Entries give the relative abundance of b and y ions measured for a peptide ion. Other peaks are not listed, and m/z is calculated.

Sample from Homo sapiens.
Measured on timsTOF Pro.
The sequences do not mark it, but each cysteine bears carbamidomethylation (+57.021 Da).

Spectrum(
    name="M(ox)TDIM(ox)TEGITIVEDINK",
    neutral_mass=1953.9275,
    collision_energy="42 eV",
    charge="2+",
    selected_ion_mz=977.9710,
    peak_mz=np.array([249.090, 261.156, 364.117, 374.240, 477.201, 489.267, 618.309, 624.237, 717.378, 725.284, 830.462, 854.327, 911.349, 931.509, 1024.433, 1044.594, 1101.615, 1125.480, 1230.658, 1238.564, 1331.705, 1337.633, 1478.741]),
    relInt=np.array([31, 58, 64, 72, 58, 65, 100, 70, 87, 45, 35, 29, 45, 87, 70, 41, 44, 32, 24, 35, 30, 19, 17]),
    assignment=["b2", "y2", "b3", "y3", "b4", "y4", "y5", "b5", "y6", "b6", "y7", "b7", "b8", "y8", "b9", "y9", "y10", "b10", "y11", "b11", "y12", "b12", "y13"]
)

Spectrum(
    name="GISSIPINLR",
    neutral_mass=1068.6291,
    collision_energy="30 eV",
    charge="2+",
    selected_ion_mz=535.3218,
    peak_mz=np.array([258.145, 288.203, 345.177, 402.246, 458.261, 515.330, 612.383, 725.467, 812.499, 899.531]),
    relInt=np.array([15, 13, 20, 4, 16, 24, 100, 11, 27, 16]),
    assignment=["b3", "y2", "b4", "y3", "b5", "y4", "y5", "y6", "y7", "y8"]
)

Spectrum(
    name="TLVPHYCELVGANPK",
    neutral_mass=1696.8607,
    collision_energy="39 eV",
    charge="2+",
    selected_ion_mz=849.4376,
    peak_mz=np.array([215.139, 244.166, 314.207, 358.208, 411.260, 429.246, 486.267, 548.319, 585.336, 698.420, 711.382, 827.462, 871.413, 987.493, 1113.540, 1150.556, 1212.608, 1287.615, 1384.668, 1454.710, 1483.736]),
    relInt=np.array([99, 81, 58, 30, 92, 13, 100, 59, 57, 43, 13, 77, 73, 34, 53, 62, 28, 13, 62, 13, 70]),
    assignment=["b2", "y2", "b3", "y3", "b4", "y4", "y5", "b5", "y6", "y7", "b6", "y8", "b7", "y9", "b9", "y10", "b10", "y11", "y12", "b13", "y13"]
)

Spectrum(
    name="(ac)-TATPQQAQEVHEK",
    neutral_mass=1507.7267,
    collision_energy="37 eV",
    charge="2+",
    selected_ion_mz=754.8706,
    peak_mz=np.array([276.155, 316.150, 413.203, 413.214, 512.283, 541.262, 641.325, 669.320, 769.384, 840.421, 868.416, 968.480, 997.458, 1096.538, 1193.591, 1294.639]),
    relInt=np.array([34, 50, 38, 60, 38, 41, 16, 25, 32, 28, 35, 51, 38, 8, 100, 8]),
    assignment=["y2", "b3", "b4", "y3", "y4", "b5", "y5", "b6", "y6", "y7", "b8", "y8", "b9", "y9", "y10", "y11"]
)

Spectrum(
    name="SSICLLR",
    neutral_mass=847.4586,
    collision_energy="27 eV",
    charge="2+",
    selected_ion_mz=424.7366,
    peak_mz=np.array([288.203, 401.287, 561.318, 674.402, 761.434]),
    relInt=np.array([32, 40, 100, 82, 10]),
    assignment=["y2", "y3", "y4", "y5", "y6"]
)

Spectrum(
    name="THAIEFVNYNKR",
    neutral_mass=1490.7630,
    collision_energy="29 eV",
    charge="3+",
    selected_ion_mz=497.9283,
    peak_mz=np.array([239.114, 303.214, 310.151, 350.177, 417.257, 423.235, 470.754, 535.275, 552.278, 580.320, 591.817, 627.336, 659.333, 694.363, 699.346, 793.432, 798.414, 940.500, 1069.542, 1253.664]),
    relInt=np.array([31, 25, 100, 39, 46, 48, 26, 25, 100, 92, 24, 26, 9, 67, 45, 4, 5, 20, 19, 10]),
    assignment=["b2", "y2", "b3", "b6(2+)", "y3", "b4", "y7(2+)", "y8(2+)", "b5", "y4", "y9(2+)", "y10(2+)", "b11(2+)", "y5", "b6", "y6", "b7", "y7", "y8", "y10"]
)

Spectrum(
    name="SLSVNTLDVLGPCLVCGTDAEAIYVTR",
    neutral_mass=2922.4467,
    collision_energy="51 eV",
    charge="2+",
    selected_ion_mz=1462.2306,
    peak_mz=np.array([276.167, 375.235, 538.298, 602.314, 651.382, 715.398, 722.420, 830.425, 851.462, 922.499, 929.494, 1037.526, 1042.578, 1099.599, 1138.574, 1195.595, 1355.626]),
    relInt=np.array([78, 47, 100, 75, 29, 56, 25, 42, 68, 64, 29, 33, 22, 45, 37, 53, 31]),
    assignment=["y2", "y3", "y4", "b6", "y5", "b7", "y6", "b8", "y7", "y8", "b9", "y9", "b10", "b11", "y10", "y11", "y12"]
)

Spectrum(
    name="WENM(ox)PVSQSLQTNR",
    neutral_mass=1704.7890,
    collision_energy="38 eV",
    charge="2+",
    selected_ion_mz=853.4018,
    peak_mz=np.array([289.162, 316.129, 390.210, 430.172, 518.268, 577.208, 631.352, 718.384, 773.329, 846.443, 860.361, 933.475, 988.419, 1032.543, 1075.451, 1129.596, 1188.535, 1276.631, 1390.674, 1519.717]),
    relInt=np.array([90, 92, 39, 60, 75, 74, 57, 86, 100, 11, 20, 89, 63, 20, 23, 47, 22, 9, 11, 45]),
    assignment=["y2", "b2", "y3", "b3", "y4", "b4", "y5", "y6", "b6", "y7", "b7", "y8", "b8", "y9", "b9", "y10", "b10", "y11", "y12", "y13"]
)

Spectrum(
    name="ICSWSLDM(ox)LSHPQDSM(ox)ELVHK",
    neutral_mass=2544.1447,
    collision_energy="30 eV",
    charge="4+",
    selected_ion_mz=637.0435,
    peak_mz=np.array([274.122, 284.172, 361.154, 383.240, 430.221, 487.734, 496.324, 547.233, 600.290, 625.367, 634.265, 668.819, 712.335, 768.877, 772.402, 842.395, 859.434, 862.376, 899.909, 956.451, 974.461, 999.967, 1009.412, 1093.006, 1136.522, 1199.573, 1209.528, 1423.663]),
    relInt=np.array([100, 59, 47, 17, 46, 26, 12, 25, 53, 26, 12, 62, 21, 56, 4, 28, 20, 20, 92, 4, 34, 82, 11, 14, 27, 21, 16, 24]),
    assignment=["b2", "y2", "b3", "y3", "y7(2+)", "y8(2+)", "y4", "b4", "y10(2+)", "y5", "b5", "y11(2+)", "y12(2+)", "y13(2+)", "y6", "y14(2+)", "y7", "b7", "y15(2+)", "y16(2+)", "y8", "y17(2+)", "b8", "y18(2+)", "y19(2+)", "y10", "b10", "y12"]
)

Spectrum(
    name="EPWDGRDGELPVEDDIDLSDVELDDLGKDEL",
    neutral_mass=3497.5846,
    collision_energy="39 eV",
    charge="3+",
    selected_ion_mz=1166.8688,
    peak_mz=np.array([504.266, 528.209, 561.288, 623.314, 674.372, 676.318, 724.344, 740.839, 741.331, 789.399, 798.352, 904.426, 912.408, 969.921, 1017.510, 1026.463, 1042.422, 1069.979, 1127.493, 1146.552, 1155.506, 1172.550, 1177.027, 1229.092, 1245.621, 1252.559, 1480.670]),
    relInt=np.array([63, 27, 78, 58, 50, 92, 76, 76, 49, 10, 58, 47, 60, 69, 39, 61, 45, 50, 45, 20, 53, 63, 49, 100, 33, 58, 20]),
    assignment=["y4", "b4", "y5", "y11(2+)", "y6", "b12(2+)", "y13(2+)", "b13(2+)", "b6", "y7", "b14(2+)", "y8", "b16(2+)", "b17(2+)", "y9", "b18(2+)", "b9", "b19(2+)", "b20(2+)", "y10", "b10", "y21(2+)", "b21(2+)", "y22(2+)", "y11", "b11", "b13"]
)

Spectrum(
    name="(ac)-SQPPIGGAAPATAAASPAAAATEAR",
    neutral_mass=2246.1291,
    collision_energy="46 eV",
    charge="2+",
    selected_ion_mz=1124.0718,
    peak_mz=np.array([258.108, 355.161, 375.199, 452.214, 476.246, 547.283, 565.298, 618.321, 622.320, 679.341, 689.358, 750.378, 821.415, 857.448, 918.468, 944.480, 1015.517, 1086.554, 1090.553, 1157.591, 1232.627, 1258.639, 1303.664, 1426.729, 1497.766]),
    relInt=np.array([96, 11, 52, 63, 48, 100, 57, 66, 69, 54, 64, 79, 70, 51, 33, 11, 54, 43, 65, 11, 54, 57, 38, 53, 75]),
    assignment=["b2", "b3", "y3", "b4", "y4", "y5", "b5", "y6", "b6", "b7", "y7", "b8", "b9", "y9", "b10", "y10", "y11", "y12", "b12", "y13", "b14", "y14", "b15", "y16", "y17"]
)

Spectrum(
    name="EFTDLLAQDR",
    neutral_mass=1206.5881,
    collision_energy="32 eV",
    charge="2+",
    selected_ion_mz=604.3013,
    peak_mz=np.array([277.118, 290.146, 378.166, 418.204, 489.242, 493.193, 602.326, 606.277, 715.410, 790.398, 830.437, 931.484, 1078.553]),
    relInt=np.array([8, 34, 16, 33, 79, 17, 100, 9, 20, 15, 46, 22, 12]),
    assignment=["b2", "y2", "b3", "y3", "y4", "b4", "y5", "b5", "y6", "b7", "y7", "y8", "y9"]
)

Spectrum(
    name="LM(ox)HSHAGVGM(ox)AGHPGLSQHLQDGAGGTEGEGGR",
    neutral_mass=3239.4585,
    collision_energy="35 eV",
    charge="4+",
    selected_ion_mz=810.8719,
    peak_mz=np.array([398.186, 453.716, 475.226, 485.218, 595.755, 622.277, 652.297, 659.793, 705.316, 720.827, 750.335, 762.338, 819.359, 849.404, 890.396, 947.418, 961.951, 969.447, 1062.445, 1181.519, 1190.503]),
    relInt=np.array([12, 83, 56, 44, 74, 15, 43, 80, 75, 100, 78, 84, 44, 14, 51, 17, 32, 28, 84, 38, 63]),
    assignment=["b3", "b9(2+)", "y5", "b4", "y13(2+)", "b5", "y14(2+)", "b13(2+)", "y7", "y15(2+)", "b7", "y8", "y9", "b8", "y10", "y11", "y20(2+)", "b19(2+)", "y12", "b12", "y13"]
)